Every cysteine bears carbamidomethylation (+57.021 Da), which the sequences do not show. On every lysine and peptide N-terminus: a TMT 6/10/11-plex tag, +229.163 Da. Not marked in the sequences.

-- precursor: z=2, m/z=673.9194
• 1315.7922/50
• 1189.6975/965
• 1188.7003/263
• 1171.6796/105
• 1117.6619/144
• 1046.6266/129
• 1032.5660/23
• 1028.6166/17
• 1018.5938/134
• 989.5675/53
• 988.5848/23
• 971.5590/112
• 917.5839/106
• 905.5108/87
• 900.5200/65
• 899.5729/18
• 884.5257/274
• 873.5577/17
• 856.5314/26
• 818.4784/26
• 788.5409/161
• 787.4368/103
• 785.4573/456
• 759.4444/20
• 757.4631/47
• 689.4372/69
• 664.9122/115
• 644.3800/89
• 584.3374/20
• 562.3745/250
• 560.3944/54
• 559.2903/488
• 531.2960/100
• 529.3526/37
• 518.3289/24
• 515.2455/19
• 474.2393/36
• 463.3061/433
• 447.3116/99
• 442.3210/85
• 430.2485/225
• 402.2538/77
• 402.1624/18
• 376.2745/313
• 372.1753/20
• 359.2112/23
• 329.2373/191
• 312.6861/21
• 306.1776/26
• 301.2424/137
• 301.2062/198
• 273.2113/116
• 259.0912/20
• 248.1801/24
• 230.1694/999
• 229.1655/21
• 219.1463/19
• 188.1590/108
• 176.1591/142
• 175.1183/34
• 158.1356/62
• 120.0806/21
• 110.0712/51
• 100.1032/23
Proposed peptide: VLSEEIAK
P(correct): 0.99
Modifications: only the fixed ones
Calculated mass: 1345.8223 Da
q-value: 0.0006
Protein: Uncharacterized protein (NEMVEDRAFT_v1g246103, A7SLY0)
Protein's organism: Nematostella vectensis
Neutral mass: 1345.824 Da
Assigned peaks:
230.1694 → intact tag
301.2424 → a1
329.2373 → b1
376.2745 → y1
442.3210 → b2
447.3116 → y2
529.3526 → b3
560.3944 → y3
664.9122 → p-H2O^2
689.4372 → y4
759.4444 → a5
787.4368 → b5
818.4784 → y5
900.5200 → b6
905.5108 → y6
971.5590 → b7
1018.5938 → y7

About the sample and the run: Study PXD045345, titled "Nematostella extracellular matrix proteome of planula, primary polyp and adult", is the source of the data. The sample is from Nematostella vectensis. Sample conditions: material: decellularized mesoglea (extracellular matrix). Proteins were subjected to digestion with trypsin. MS/MS acquired on Q Exactive.